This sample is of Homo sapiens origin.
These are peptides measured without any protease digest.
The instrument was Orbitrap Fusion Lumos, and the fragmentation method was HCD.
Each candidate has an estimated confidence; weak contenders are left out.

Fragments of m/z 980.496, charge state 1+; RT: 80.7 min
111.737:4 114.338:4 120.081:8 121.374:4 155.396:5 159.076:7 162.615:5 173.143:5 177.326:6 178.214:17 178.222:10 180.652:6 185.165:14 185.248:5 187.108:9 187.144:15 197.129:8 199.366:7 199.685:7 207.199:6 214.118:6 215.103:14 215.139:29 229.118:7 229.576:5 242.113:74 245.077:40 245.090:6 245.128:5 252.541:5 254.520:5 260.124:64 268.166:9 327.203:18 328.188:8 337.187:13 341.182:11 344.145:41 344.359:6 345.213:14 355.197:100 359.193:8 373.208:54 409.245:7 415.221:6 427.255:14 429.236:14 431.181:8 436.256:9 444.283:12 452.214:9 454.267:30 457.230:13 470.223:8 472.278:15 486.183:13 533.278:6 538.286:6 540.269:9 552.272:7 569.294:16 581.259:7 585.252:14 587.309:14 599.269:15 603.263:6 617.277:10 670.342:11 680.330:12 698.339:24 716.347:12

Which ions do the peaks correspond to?
b4-H2O: 355.197
b3: 260.124
b4: 373.208
internal VDE: 344.145
b5-H2O: 454.267
b7-H2O: 698.339
b6-H2O: 569.294
b5: 472.278
a4: 345.213
internal TLVD: 429.236
b6: 587.309
internal LVDE: 457.230
a5: 444.283
b7: 716.347
internal LVD: 328.188
imm. F: 120.081
b2: 159.076

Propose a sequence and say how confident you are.
SATLVDEVF [fairly confident, 95%]

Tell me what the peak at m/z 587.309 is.
m/z 587.309: b6, the first 6 residues (SATLVD), charge 1+.

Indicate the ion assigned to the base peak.
Ion: b4-H2O. m/z: 355.197. Corresponds to the first 4 residues (SATL), charge 1+ after loss of water.

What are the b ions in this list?
b2, b3, b4, b5, b6 and b7.

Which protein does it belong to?
Replication protein A 32 kDa subunit (RPA2, P15927), residues 56 to 64.